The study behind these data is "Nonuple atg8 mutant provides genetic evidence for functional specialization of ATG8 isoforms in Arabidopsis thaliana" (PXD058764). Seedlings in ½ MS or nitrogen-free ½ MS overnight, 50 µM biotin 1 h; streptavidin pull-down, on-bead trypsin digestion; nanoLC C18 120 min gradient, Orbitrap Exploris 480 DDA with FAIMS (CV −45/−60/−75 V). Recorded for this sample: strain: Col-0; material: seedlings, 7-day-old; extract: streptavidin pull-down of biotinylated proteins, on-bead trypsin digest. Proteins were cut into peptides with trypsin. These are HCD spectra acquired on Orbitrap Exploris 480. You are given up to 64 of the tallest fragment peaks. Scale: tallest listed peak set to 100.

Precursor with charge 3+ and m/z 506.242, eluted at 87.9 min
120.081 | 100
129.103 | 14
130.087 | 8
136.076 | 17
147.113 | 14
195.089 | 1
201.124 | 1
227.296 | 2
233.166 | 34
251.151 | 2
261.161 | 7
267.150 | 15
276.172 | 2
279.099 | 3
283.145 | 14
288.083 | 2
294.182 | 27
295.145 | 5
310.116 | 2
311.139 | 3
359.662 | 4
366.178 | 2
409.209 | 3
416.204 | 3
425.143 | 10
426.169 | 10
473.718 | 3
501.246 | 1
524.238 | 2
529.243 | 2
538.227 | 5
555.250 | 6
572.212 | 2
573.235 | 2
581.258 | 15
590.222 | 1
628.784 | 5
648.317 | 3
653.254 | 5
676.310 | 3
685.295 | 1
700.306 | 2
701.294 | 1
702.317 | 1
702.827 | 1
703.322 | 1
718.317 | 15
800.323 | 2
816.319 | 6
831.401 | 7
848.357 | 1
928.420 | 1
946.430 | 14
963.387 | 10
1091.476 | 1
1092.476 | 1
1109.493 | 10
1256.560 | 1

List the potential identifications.
LFFYDLHGDDFK (0.99)

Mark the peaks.
Imm-F 120.081
a2+ 233.166
y2+ 294.182
Imm-Y 136.076
y6+ 718.317
y5+ 581.258
internal FF-CO 267.150
y1+ 147.113
y1-H2O+ 129.103
y8+ 946.430
internal FY-CO 283.145
y9+ 1109.493
internal FYD 426.169
internal HGDD 425.143
y1-NH3+ 130.087
y7+ 831.401
b2+ 261.161
y9++ 555.250
y10++ 628.784
internal FF 295.145
y6++ 359.662
y8++ 473.718
y3+ 409.209
y7++ 416.204
internal FY 311.139
internal YD 279.099
internal LH 251.151
y2-H2O+ 276.172
y6-H2O+ 700.306
internal YDLH 529.243
internal HGD 310.116
internal DLH 366.178
internal FFYD 573.235
y4+ 524.238
internal GDD 288.083
y10+ 1256.560
y6-NH3+ 701.294
y8-H2O+ 928.420
y11++ 702.317
y9-NH3+ 1092.476
y9-H2O+ 1091.476
internal HG 195.089

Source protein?
Lysine--tRNA ligase, cytoplasmic (At3g11710, Q9ZPI1), residues 156 to 167; it is shared, with other genes numbering 1.

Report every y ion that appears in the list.
y1, y2, y3, y4, y5, y6, y7, y8, y9, y10 and y11.

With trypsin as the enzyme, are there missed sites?
Missed cleavages: none.

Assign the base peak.
m/z 120.081 is labelled Imm-F, which refers to the immonium ion of phenylalanine.